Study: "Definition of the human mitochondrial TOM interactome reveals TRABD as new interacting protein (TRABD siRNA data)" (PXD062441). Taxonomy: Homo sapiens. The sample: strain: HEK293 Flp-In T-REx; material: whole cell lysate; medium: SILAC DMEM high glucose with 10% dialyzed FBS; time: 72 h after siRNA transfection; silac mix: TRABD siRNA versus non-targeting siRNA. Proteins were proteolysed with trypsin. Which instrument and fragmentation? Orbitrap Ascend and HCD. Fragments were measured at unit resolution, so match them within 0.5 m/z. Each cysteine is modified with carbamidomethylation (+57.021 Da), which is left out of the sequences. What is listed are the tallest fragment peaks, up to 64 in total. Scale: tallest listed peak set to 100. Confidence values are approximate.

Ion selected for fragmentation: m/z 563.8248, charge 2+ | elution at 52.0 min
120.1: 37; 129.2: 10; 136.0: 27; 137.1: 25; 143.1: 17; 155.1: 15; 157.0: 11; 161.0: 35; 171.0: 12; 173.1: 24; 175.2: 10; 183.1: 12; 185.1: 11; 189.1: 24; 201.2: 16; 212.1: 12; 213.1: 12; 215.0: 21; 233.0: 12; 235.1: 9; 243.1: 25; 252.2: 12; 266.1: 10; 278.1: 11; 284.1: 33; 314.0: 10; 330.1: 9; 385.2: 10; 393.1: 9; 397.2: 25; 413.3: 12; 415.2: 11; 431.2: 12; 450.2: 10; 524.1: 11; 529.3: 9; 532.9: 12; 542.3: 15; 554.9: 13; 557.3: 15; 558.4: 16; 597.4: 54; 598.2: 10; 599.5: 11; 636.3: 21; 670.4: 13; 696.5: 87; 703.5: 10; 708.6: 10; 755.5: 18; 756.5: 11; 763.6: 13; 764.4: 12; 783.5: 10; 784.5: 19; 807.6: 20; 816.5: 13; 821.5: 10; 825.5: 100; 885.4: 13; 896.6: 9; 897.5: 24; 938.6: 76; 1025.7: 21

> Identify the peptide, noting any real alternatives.
TSLEVSLLEK[+8.0142], almost certain

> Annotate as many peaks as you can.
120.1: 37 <none>; 129.2: 10 <none>; 136.0: 27 <none>; 137.1: 25 <none>; 143.1: 17 <none>; 155.1: 15 <y1>; 157.0: 11 <none>; 161.0: 35 <a2>; 171.0: 12 <b2-H2O>; 173.1: 24 <none>; 175.2: 10 <none>; 183.1: 12 <none>; 185.1: 11 <none>; 189.1: 24 <b2>; 201.2: 16 <none>; 212.1: 12 <none>; 213.1: 12 <none>; 215.0: 21 <none>; 233.0: 12 <none>; 235.1: 9 <none>; 243.1: 25 <none>; 252.2: 12 <none>; 266.1: 10 <none>; 278.1: 11 <none>; 284.1: 33 <y2>; 314.0: 10 <none>; 330.1: 9 <none>; 385.2: 10 <none>; 393.1: 9 <none>; 397.2: 25 <y3>; 413.3: 12 <b4-H2O or y7 2+>; 415.2: 11 <none>; 431.2: 12 <b4>; 450.2: 10 <none>; 524.1: 11 <none>; 529.3: 9 <none>; 532.9: 12 <none>; 542.3: 15 <none>; 554.9: 13 <prec-H2O 2+>; 557.3: 15 <none>; 558.4: 16 <none>; 597.4: 54 <y5>; 598.2: 10 <y5 isotope>; 599.5: 11 <none>; 636.3: 21 <none>; 670.4: 13 <none>; 696.5: 87 <y6>; 703.5: 10 <none>; 708.6: 10 <none>; 755.5: 18 <none>; 756.5: 11 <none>; 763.6: 13 <none>; 764.4: 12 <none>; 783.5: 10 <none>; 784.5: 19 <none>; 807.6: 20 <none>; 816.5: 13 <none>; 821.5: 10 <none>; 825.5: 100 <y7>; 885.4: 13 <none>; 896.6: 9 <none>; 897.5: 24 <none>; 938.6: 76 <y8>; 1025.7: 21 <y9>

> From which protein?
Proteasome assembly chaperone 1 (PSMG1, O95456), residues 56 to 65.

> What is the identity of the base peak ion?
Peak m/z 825.5 -> y7: the last 7 residues (EVSLLEK), charge 1+.

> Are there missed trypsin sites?
None were missed.